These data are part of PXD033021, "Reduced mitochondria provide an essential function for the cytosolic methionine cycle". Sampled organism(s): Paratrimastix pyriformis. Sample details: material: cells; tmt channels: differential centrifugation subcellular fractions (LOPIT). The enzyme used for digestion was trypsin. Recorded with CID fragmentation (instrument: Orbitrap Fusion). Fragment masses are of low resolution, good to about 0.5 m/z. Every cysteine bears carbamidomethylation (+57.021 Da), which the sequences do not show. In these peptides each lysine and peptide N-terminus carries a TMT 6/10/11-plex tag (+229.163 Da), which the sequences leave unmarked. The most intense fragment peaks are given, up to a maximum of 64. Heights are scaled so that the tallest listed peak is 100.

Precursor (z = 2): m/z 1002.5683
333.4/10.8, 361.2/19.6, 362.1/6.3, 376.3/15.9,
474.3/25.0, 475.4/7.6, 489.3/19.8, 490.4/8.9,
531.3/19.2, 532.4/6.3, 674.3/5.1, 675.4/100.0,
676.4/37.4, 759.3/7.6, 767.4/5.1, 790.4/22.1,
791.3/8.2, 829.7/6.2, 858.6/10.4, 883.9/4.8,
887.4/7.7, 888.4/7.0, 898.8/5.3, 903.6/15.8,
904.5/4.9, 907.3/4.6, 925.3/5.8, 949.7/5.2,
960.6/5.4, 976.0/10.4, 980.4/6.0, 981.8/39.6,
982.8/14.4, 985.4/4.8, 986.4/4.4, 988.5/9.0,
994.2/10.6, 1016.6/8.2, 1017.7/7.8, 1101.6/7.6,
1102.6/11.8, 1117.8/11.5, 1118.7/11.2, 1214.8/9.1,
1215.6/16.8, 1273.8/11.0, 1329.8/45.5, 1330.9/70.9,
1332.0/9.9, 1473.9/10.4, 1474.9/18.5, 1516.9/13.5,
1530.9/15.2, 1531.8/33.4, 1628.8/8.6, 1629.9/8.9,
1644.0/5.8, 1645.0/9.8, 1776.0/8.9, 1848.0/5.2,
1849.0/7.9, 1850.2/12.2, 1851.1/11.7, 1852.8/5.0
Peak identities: y1 +K = 376.3, y2 +I = 489.3, y4 +GE = 675.4, y5 +D = 790.4, y6 +L = 903.6, y7 +L = 1016.6, y8 +T = 1117.8, y11 +PMQ = 1473.9, y12 +G = 1530.9, y13 +L = 1644.0, b1 +M = 361.2, b2 +L = 474.3, b3 +G = 531.3, b6 +PMQ = 887.4, b7 +T = 988.5, b8 +L = 1101.6, b9 +L = 1214.8, b10 +D = 1329.8, b13 +GEI = 1628.8, a1 = 333.4, a7 = 960.6, b1 iso1 = 362.1, b2 iso1 = 475.4, y2 iso1 = 490.4, b3 iso1 = 532.4, y4 iso1 = 676.4, y5 iso1 = 791.3, y6 iso1 = 904.5, b13 iso1 = 1629.9
Peptide: MLGPMQTLLDGEIK - 99%
Modified residues: only the fixed ones; Elemental formula: C83[13C]8H156N18[15N]2O25S2; Calculated mass: 2003.1201 Da; Explained intensity: 53%; Bond coverage: 10 of 13; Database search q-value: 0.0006; Protein's organism: Paratrimastix pyriformis; Measured neutral mass: 2003.122 Da